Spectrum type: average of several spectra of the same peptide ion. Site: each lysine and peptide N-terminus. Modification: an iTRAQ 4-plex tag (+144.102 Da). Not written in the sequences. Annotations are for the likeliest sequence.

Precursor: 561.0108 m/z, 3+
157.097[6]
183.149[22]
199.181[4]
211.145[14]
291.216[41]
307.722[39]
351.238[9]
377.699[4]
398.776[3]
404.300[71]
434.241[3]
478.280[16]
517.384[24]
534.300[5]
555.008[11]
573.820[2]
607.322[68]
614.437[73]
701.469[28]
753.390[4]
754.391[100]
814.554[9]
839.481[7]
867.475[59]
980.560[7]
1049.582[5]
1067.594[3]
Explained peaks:
mz,ion
291.216,y1
404.300,y2
517.384,y3
614.437,y4
307.722,y4^2+
701.469,y5
351.238,y5^2+
814.554,y6
478.280,b3
607.322,b4
754.391,b5
867.475,b6
980.560,b7
1067.594,b8
398.776,y6-18^2+
1049.582,b8-18
839.481,a6
555.008,precursor-18^3+
183.149,int. PI-28
211.145,int. PI
Match: GLYEFLLSPIIK (confidence 99%)
Mods: only the fixed ones; Explained intensity: 95%; Cleavages seen: 9 of 11

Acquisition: The biological material was derived from Plasmodium falciparum. The data were collected using HCD fragmentation.